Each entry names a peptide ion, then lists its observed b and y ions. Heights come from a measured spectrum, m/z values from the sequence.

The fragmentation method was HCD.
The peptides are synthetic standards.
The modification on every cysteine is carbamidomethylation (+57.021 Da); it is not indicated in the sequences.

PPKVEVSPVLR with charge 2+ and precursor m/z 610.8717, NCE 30
175.119 ... 15 <y1>
195.113 ... 6 <b2>
323.208 ... 13 <b3>
369.213 ... 1 <b7++>
422.276 ... 6 <b4>
484.324 ... 4 <y4>
513.819 ... 28 <y9++>
551.319 ... 10 <b5>
562.345 ... 100 <y10++>
571.356 ... 16 <y5>
670.425 ... 18 <y6>
737.419 ... 3 <b7>
799.467 ... 37 <y7>
898.536 ... 48 <y8>
933.540 ... 4 <b9>
1026.631 ... 19 <y9>
1046.625 ... 4 <b10>
1123.683 ... 18 <y10>

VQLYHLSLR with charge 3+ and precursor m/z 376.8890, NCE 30
175.119 ... 26 <y1>
228.134 ... 12 <b2>
288.203 ... 6 <y2>
313.193 ... 96 <y5++>
341.218 ... 2 <b3>
375.235 ... 57 <y3>
394.724 ... 27 <y6++>
451.266 ... 14 <y7++>
488.319 ... 100 <y4>
515.296 ... 2 <y8++>
625.378 ... 70 <y5>
788.441 ... 49 <y6>
901.525 ... 3 <y7>

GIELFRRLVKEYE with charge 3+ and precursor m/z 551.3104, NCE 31
148.060 ... 65 <y1>
171.113 ... 16 <b2>
300.155 ... 4 <b3>
311.124 ... 29 <y2>
413.239 ... 1 <b4>
436.759 ... 8 <b7++>
468.761 ... 1 <y7++>
493.301 ... 81 <b8++>
542.835 ... 7 <b9++>
546.812 ... 2 <y8++>
568.261 ... 2 <y4>
606.882 ... 40 <b10++>
620.346 ... 4 <y9++>
671.404 ... 100 <b11++>
676.888 ... 15 <y10++>
741.409 ... 60 <y11++>
752.935 ... 60 <b12++>
780.414 ... 2 <y6>

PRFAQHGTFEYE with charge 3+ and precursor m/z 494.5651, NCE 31
148.060 ... 60 <y1>
254.161 ... 2 <b2>
311.124 ... 17 <y2>
369.196 ... 7 <b6++>
397.706 ... 15 <b7++>
448.230 ... 35 <b8++>
472.267 ... 3 <b4>
521.765 ... 30 <b9++>
586.286 ... 100 <b10++>
600.325 ... 12 <b5>
667.817 ... 9 <b11++>
737.384 ... 10 <b6>
794.406 ... 4 <b7>
895.453 ... 2 <b8>
1171.564 ... 3 <b10>